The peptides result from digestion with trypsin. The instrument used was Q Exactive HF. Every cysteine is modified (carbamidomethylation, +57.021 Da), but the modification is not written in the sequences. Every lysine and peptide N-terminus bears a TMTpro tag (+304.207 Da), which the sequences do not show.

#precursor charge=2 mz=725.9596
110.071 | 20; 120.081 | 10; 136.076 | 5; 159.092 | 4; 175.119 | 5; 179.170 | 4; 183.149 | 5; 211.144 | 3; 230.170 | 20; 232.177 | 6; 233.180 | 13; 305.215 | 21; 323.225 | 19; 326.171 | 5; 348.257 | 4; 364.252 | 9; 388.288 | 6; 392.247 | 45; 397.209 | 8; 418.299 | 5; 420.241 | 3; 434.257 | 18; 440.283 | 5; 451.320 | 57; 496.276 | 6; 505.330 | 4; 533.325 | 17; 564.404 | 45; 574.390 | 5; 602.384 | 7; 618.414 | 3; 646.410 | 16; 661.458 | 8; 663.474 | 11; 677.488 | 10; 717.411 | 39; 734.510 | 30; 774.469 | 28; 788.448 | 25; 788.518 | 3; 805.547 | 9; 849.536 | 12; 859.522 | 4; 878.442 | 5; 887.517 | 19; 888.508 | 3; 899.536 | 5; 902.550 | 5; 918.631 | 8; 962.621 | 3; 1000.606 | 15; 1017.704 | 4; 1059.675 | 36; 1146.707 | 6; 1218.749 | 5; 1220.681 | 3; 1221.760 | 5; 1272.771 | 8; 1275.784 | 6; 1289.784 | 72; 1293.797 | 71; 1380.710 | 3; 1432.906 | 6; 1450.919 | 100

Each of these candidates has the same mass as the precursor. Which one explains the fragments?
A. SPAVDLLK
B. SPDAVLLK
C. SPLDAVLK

SPLDAVLK, listed as C.

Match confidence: 0.99
Fragment ions: 305.215 -> whole tag | 326.171 -> internal-PLD | 364.252 -> a1 | 392.247 -> b1 | 397.209 -> internal-PLDA | 451.320 -> y1 | 496.276 -> internal-PLDAV | 564.404 -> y2 | 574.390 -> a3 | 602.384 -> b3 | 663.474 -> y3 | 717.411 -> b4 | 734.510 -> y4 | 788.448 -> b5 | 849.536 -> y5 | 859.522 -> a6 | 887.517 -> b6 | 962.621 -> y6 | 1000.606 -> b7 | 1059.675 -> y7 | 1450.919 -> precursor